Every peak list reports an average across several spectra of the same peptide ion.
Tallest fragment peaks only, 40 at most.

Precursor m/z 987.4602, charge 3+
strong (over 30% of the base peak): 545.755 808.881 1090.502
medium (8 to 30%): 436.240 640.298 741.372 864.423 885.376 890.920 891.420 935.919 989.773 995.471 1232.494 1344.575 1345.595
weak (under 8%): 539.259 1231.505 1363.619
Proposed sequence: TGFFSVMDSQMIPVGC[Carbamidomethyl]IPEAC[Carbamidomethyl]TSVGAAK
Certainty: 60%
Ion assignments: 545.755 -> y11^2+; 808.881 -> y16^2+; 864.423 -> y9; 885.376 -> b8; 1090.502 -> y11; 1231.505 -> b11; 1344.575 -> b12; 1345.595 -> y13-18; 1363.619 -> y13

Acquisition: The sample is from Zea mays. The technique used to fragment the peptides was CID.